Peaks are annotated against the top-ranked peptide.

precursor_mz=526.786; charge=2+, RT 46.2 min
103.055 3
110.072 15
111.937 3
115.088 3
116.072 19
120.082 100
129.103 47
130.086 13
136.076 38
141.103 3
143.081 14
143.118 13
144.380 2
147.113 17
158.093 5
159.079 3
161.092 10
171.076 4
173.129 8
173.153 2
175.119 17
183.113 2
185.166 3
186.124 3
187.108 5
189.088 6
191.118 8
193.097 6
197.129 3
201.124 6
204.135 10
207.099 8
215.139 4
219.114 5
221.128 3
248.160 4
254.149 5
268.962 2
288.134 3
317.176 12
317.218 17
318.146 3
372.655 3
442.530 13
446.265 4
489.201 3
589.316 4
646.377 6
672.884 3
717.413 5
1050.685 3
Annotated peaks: 147.113 -> y1+; 204.135 -> y2+; 317.218 -> y3+; 446.265 -> y4+; 646.377 -> y6+; 717.413 -> y7+; 189.088 -> b2+; 129.103 -> y1-H2O+; 130.086 -> y1-NH3+; 186.124 -> y2-H2O+; 187.108 -> y2-NH3+; 171.076 -> b2-H2O+; 318.146 -> b3-H2O+; 161.092 -> a2+; 120.082 -> imm. F
Top hit: STFASIELGK (99%)
Mods: none
Molecular formula: C47H77N11O16
Calculated mass: 1051.5550 Da
Matched intensity: 50%
Precursor neutral mass: 1051.557 Da
Residues whose order the peaks leave open: S1-T2, S5-I6

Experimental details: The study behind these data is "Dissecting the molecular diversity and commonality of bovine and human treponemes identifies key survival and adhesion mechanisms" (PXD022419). The enzyme used for digestion was trypsin. The instrument was Q Exactive.